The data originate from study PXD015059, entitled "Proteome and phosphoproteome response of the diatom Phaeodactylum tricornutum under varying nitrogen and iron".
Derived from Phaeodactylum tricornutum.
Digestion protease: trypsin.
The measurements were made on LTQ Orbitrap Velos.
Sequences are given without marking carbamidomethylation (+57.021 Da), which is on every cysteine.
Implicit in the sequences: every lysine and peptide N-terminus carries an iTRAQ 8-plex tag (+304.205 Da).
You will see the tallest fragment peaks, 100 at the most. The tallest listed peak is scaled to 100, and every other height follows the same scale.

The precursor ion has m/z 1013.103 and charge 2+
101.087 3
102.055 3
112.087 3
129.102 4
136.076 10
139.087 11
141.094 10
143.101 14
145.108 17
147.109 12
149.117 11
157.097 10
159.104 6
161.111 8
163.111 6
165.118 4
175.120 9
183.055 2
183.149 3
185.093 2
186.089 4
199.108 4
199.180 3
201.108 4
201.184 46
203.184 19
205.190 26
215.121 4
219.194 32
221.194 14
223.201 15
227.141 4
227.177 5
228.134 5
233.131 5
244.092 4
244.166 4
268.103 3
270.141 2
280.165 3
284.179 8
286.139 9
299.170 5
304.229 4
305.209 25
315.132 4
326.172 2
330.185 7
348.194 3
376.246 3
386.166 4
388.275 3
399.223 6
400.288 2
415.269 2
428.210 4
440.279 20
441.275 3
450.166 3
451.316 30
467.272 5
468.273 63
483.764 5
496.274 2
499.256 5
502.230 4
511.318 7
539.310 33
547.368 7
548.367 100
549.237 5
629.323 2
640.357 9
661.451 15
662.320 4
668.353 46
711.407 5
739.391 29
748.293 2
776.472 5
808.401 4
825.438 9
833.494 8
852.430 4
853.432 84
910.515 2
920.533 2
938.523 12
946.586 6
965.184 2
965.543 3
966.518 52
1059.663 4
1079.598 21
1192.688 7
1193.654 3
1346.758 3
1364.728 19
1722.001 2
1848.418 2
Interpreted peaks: {"y1+": 451.316, "y2+": 548.367, "y3+": 661.451, "y4+": 776.472, "y5+": 833.494, "y6+": 946.586, "y7+": 1059.663, "b1+": 468.273, "b2+": 539.310, "b3+": 668.353, "b4+": 739.391, "b5+": 853.432, "b6+": 966.518, "b7+": 1079.598, "b8+": 1192.688, "b10+": 1364.728, "a1+": 440.279, "a2+": 511.318, "a3+": 640.357, "a5+": 825.438, "a6+": 938.523, "int. NI": 228.134, "int. LGD": 286.139, "int. ANI": 299.170, "int. DIP": 326.172, "int. AEAN": 386.166, "int. ILGD": 399.223, "int. EANI": 428.210, "imm. E": 102.055, "imm. Y": 136.076, "whole tag": 305.209}
Proposed peptide: YAEANIILGDIPK
Match probability: 90%
Other possibilities: -
Mods: only the fixed ones | Chemical formula: C79[13C]14H153N21[15N]2O26 | Organism: Phaeodactylum tricornutum | Measured neutral mass: 2024.191 Da | Residues the ladder does not order: none